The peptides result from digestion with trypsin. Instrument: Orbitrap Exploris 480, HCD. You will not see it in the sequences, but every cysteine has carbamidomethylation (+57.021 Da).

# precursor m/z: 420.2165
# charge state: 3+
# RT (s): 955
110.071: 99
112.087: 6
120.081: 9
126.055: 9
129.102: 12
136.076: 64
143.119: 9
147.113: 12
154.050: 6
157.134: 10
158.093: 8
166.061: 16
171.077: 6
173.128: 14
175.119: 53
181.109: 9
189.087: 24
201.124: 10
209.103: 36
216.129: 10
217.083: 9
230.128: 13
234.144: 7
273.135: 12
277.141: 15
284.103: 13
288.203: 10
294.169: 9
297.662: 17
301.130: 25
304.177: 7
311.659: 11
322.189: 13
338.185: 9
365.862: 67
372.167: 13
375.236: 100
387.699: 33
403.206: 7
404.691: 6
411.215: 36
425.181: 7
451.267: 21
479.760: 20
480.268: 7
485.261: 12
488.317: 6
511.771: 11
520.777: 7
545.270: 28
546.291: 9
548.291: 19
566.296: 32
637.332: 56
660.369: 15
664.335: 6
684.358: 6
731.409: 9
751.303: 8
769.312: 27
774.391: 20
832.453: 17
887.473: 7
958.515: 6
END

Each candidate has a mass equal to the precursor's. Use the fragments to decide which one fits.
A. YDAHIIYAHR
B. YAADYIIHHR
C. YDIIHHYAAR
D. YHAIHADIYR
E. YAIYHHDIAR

Answer: D

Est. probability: 0.99
Interpreted peaks:
imm(H): 110.071
y9^3+: 365.862
imm(Y): 136.076
y5: 637.332
y1: 175.119
int HA: 209.103
y6^2+: 387.699
y4: 566.296
b2: 301.130
y3: 451.267
y8^2+: 479.760
y6: 774.391
y9^2+: 548.291
b3: 372.167
int HAI: 322.189
a2: 273.135
b5^2+: 311.659
int HA-CO: 181.109
y2: 338.185
y1-NH3: 158.093
y7: 887.473
y8: 958.515
imm(R-NH3): 112.087
b7^2+: 404.691